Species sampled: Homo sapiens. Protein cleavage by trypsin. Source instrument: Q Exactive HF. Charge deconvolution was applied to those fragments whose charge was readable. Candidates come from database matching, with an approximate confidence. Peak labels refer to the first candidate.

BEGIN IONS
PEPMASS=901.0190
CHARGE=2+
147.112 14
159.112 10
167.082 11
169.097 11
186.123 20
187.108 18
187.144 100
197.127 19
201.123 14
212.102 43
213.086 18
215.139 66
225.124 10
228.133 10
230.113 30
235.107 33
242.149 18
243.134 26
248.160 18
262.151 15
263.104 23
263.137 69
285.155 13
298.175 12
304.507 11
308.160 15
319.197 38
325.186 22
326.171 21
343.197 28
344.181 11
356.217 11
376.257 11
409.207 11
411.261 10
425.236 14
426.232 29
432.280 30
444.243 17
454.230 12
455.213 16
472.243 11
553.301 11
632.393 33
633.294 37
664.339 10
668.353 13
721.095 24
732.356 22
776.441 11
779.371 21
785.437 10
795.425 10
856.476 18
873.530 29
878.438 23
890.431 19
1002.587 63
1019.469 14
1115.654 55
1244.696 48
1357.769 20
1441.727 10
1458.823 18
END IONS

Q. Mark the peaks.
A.
147.112: y1
187.144: a2
197.127: b2-18
201.123: internal SL
212.102: internal QT-18
215.139: b2
225.124: internal LE-18
230.113: internal QT
242.149: internal LQ
243.134: internal LE
248.160: y2
319.197: y3
325.186: b3-18
326.171: b3-17
343.197: b3
344.181: internal TLE
356.217: internal LEI
426.232: b4-18
432.280: y4
444.243: b4
632.393: y6
668.353: b6-18
785.437: y14-17^2+
873.530: y8
1002.587: y9
1115.654: y10
1244.696: y11
1357.769: y12
1458.823: y13

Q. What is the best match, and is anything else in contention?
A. {"TLQTLEIELQSLLATK": "99%"}

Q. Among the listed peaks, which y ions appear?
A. y1, y2, y3, y4, y6, y8, y9, y10, y11, y12 and y13.

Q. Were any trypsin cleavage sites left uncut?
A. No, none.